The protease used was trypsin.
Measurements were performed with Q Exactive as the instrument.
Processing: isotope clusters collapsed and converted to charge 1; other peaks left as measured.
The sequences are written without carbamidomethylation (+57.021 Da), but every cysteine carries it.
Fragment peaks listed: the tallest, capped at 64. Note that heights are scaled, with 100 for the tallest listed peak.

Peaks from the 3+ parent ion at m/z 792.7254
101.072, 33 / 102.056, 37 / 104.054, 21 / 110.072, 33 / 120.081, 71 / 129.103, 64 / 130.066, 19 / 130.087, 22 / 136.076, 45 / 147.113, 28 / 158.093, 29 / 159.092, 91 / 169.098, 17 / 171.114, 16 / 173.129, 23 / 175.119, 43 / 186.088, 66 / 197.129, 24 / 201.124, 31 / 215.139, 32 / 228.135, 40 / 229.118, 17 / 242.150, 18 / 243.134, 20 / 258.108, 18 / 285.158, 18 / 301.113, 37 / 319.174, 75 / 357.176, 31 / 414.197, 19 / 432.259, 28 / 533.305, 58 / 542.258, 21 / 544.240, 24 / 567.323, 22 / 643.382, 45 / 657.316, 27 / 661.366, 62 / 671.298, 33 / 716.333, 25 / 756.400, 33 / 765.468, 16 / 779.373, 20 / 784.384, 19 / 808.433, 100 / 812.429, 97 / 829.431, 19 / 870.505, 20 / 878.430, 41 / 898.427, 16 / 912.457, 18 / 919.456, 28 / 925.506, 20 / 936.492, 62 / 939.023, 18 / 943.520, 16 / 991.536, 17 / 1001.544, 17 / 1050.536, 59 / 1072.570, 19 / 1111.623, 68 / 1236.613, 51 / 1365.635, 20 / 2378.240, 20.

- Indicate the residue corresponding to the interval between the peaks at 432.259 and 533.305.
  Gap 101.046: threonine (T), residue mass 101.048.

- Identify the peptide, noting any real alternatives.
  1. NADLQEINLEWNQFQTIGSR: 0.99

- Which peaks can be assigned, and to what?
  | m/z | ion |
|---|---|
| 175.12 | y1 |
| 319.17 | y3 |
| 432.26 | y4 |
| 533.31 | y5 |
| 661.37 | y6 |
| 808.43 | y7 |
| 936.49 | y8 |
| 1050.54 | y9 |
| 1236.61 | y10 |
| 186.09 | b2 |
| 301.11 | b3 |
| 414.20 | b4 |
| 542.26 | b5 |
| 671.30 | b6 |
| 784.38 | b7 |
| 898.43 | b8 |
| 919.46 | y8-NH3 |
| 158.09 | a2 |
| 171.11 | int(IG) |
| 197.13 | int(TI-H2O) |
| 201.12 | int(DL-CO) |
| 215.14 | int(TI) |
| 228.14 | int(IN) |
| 229.12 | int(DL) |
| 242.15 | int(LQ) |
| 243.13 | int(EI) |
| 258.11 | int(QE) |
| 357.18 | int(DLQ) |
| 101.07 | immonium Q |
| 102.06 | immonium E |
| 120.08 | immonium F |
| 159.09 | immonium W |

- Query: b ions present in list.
  b2, b3, b4, b5, b6, b7 and b8.

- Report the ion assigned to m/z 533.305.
  The ion observed at m/z 533.305 is y5. It represents the last 5 residues (TIGSR), charge 1+.

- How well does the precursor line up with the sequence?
  Error in ppm: +1.6 (calculated m/z 792.7241).

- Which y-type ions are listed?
  y1, y3, y4, y5, y6, y7, y8, y9 and y10.